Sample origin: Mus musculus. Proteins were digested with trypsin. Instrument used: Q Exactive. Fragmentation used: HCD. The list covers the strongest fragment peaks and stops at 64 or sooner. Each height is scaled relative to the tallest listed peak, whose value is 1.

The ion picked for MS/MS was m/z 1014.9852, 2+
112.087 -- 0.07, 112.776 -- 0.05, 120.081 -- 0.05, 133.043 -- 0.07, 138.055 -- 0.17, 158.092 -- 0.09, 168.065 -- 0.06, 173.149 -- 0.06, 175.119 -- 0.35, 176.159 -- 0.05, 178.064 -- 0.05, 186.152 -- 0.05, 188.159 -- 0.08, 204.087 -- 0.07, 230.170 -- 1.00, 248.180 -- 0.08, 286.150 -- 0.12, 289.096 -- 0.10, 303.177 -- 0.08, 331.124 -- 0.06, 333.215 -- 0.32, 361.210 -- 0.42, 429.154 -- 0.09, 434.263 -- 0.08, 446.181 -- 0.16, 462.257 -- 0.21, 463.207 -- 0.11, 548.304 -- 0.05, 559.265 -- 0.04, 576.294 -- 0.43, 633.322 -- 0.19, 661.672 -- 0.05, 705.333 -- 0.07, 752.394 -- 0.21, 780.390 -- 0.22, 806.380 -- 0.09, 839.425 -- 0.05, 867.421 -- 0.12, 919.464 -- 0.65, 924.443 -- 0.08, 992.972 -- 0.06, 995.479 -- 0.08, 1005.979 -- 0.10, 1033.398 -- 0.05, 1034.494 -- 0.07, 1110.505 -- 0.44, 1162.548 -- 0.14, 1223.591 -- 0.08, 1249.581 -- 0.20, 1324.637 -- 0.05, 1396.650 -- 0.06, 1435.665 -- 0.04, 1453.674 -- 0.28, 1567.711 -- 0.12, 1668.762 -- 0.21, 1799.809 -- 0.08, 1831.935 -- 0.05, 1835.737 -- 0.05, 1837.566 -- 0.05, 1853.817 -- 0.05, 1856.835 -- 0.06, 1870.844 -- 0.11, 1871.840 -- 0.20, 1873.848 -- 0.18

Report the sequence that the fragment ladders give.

Precursor neutral mass is 2027.956 Da (m/z 1014.9852, charge state 2+).

y series from the C-terminal end, starting value H2O + H+ (19.018):
y1 175.119: +156.101 = R
y2 303.177: +128.058 = Q
y3 463.207: +160.030 = C(+57.02)
y5 705.333: +242.126 = a gap, perhaps E + L/I
y6 806.380: +101.047 = T
y7 919.464: +113.084 = L/I
y8 1034.494: +115.030 = D
y? 1162.548: +128.054 = a gap, perhaps Q, or A + G
y? 1249.581: +87.033 = S
y? 1396.650: +147.069 = F
y? 1567.711: +171.061 = a gap, perhaps G + N
y? 1668.762: +101.051 = T
How far from the last y ion to MH+? 360.20 = M with the terminal +229.16

Reading from the N-terminal end, the b series starts at a proton (1.007):
b1 361.210: +360.203 = M with the terminal +229.16
b2 462.257: +101.047 = T
b3 576.294: +114.037 = N
b4 633.322: +57.028 = G
b5 780.390: +147.068 = F
b6 867.421: +87.031 = S
b7 924.443: +57.022 = G
b8 995.479: +71.036 = A
b9 1110.505: +115.026 = D
b10 1223.591: +113.086 = L/I
b11 1324.637: +101.046 = T
b12 1453.674: +129.037 = E

Given the precursor mass, the b ion at 1453.674 and the y ion at 463.207 break bonds that are 113.09 apart: L/I

Sequence matched: (tmt)-MTNGFSGADLTEIC(cam)QR (theoretical mass 2027.961 Da). The ladders do not distinguish L from I.

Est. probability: 99%
Labelled peaks: 112.087 (Imm-R-NH3); 120.081 (Imm-F); 133.043 (Imm-C(cam)); 158.092 (y_1-NH3); 175.119 (y_1); 230.170 (whole tag); 286.150 (y_2-NH3); 289.096 (int. C(cam)Q); 303.177 (y_2); 331.124 (int. SGAD); 333.215 (a_1); 361.210 (b_1); 434.263 (a_2); 446.181 (y_3-NH3); 462.257 (b_2); 463.207 (y_3); 548.304 (a_3); 576.294 (b_3); 633.322 (b_4); 705.333 (y_5); 752.394 (a_5); 780.390 (b_5); 806.380 (y_6); 839.425 (a_6); 867.421 (b_6); 919.464 (y_7); 924.443 (b_7); 995.479 (b_8); 1005.979 (p-H2O 2+); 1034.494 (y_8); 1110.505 (b_9); 1162.548 (y_10); 1223.591 (b_10); 1249.581 (y_11); 1324.637 (b_11); 1396.650 (y_12); 1435.665 (b_12-H2O); 1453.674 (b_12); 1567.711 (y_14); 1668.762 (y_15)